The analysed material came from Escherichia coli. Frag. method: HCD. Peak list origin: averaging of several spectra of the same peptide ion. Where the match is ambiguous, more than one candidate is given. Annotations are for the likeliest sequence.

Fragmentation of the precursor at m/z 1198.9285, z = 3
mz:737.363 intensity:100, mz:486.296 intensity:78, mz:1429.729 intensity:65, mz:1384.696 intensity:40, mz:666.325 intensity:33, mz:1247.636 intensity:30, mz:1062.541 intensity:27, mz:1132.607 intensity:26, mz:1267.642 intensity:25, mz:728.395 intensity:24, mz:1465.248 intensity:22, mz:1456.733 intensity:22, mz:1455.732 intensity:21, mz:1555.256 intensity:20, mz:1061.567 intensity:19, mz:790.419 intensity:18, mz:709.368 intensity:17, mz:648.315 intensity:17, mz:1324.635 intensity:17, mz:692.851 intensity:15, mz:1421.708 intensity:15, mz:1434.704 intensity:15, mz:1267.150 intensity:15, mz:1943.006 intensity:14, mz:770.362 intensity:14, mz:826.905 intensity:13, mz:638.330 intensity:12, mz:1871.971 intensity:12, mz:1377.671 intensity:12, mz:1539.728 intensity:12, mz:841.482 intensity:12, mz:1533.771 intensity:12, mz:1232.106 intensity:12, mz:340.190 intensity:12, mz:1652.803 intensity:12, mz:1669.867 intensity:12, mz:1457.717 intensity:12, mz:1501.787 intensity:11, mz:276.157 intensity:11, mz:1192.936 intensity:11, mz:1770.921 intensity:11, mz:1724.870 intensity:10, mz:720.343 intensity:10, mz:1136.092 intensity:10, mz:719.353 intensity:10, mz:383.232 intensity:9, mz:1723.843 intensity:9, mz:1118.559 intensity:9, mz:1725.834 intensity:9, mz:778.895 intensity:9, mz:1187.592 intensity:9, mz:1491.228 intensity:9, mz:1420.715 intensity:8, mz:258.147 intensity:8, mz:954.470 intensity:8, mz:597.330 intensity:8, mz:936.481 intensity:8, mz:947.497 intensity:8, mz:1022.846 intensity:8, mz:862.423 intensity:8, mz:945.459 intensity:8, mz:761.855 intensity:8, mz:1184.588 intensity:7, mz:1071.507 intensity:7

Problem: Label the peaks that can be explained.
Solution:
y2 +EK: 276.157
y4 +PL: 486.296
y6 +NQ: 728.395
y7 +I: 841.482
y9 +GY: 1061.567
y10 +A: 1132.607
y11 +D: 1247.636
y12 +H: 1384.696
y12(2+): 692.851
y13 +A: 1455.732
y14(2+) +T: 778.895
y15 +I: 1669.867
y16 +T: 1770.921
y17 +T: 1871.971
y17(2+): 936.481
y18 +A: 1943.006
y21(2+) +TNI: 1136.092
y23(2+) +FD: 1267.150
y26(2+) +PLD: 1429.729
y27(2+) +A: 1465.248
y28(2+) +H: 1533.771
b6: 666.325
b7 +A: 737.363
b9 +PL: 947.497
b12 +DFD: 1324.635
b14 +TN: 1539.728
b14(2+): 770.362
b15 +I: 1652.803
b15(2+): 826.905
b16 +A: 1723.843
b16(2+): 862.423
b23(2+): 1232.106
b26(2+) +AGY: 1377.671
b28(2+) +IN: 1491.228
b29(2+) +Q: 1555.256
y2-H2O: 258.147
y5-NH3: 597.330
y26-H2O(2+): 1420.715
y27-NH3(2+): 1456.733
b6-H2O: 648.315
b7-H2O: 719.353
b7-NH3: 720.343
b14-NH3(2+): 761.855
b18-H2O(2+): 954.470
a6: 638.330
a7: 709.368
parent-H2O(3+): 1192.936
int. PLE: 340.190
y23(2+) iso1: 1267.642
b16 iso1: 1724.870

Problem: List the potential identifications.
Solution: IENATHAPLDFDTNIATTITAHDAGYINQPLEK, probability 0.99

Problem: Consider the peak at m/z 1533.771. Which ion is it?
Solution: At m/z 1533.771 the ion is y28(2+), which denotes the last 28 residues (HAPLDFDTNIATTITAHDAGYINQPLEK), charge 2+.

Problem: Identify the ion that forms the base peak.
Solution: What appears at m/z 737.363 is b7, namely the first 7 residues (IENATHA), charge 1+.